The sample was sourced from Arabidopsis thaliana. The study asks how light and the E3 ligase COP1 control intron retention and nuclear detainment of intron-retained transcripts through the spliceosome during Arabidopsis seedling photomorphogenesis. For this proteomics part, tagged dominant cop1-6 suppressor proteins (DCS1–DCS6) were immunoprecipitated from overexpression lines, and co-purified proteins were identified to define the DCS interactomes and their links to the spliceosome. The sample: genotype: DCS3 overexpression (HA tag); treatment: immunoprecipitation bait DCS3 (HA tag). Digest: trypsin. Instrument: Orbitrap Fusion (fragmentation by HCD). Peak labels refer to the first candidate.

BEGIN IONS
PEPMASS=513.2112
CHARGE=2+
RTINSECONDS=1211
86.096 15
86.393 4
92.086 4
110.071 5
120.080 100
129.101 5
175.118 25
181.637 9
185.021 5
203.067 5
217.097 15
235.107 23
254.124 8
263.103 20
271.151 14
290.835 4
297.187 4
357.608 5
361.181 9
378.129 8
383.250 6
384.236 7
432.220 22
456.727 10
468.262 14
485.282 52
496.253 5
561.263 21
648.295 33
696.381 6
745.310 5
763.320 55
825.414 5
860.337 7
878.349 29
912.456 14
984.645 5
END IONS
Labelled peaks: y1+ +R = 175.118, y3+ +AD = 361.181, y4+ +A = 432.220, y5+ +E = 561.263, y6+ +S = 648.295, y7+ +D = 763.320, y8+ +D = 878.349, b2+ +FD = 263.103, b3+ +D = 378.129, y7-H2O+ = 745.310, y8-H2O+ = 860.337, a2+ = 235.107, internal-DS = 203.067, F immonium = 120.080
Assignment: FDDSEAADR 99%
Mods: none; Elemental formula: C41H60N12O19; Theoretical neutral mass: 1024.4098 Da; Error: -1.9 ppm; Matched intensity: 62%; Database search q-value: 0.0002; Precursor neutral mass: 1024.408 Da; Residues whose order the peaks leave open: A7-D8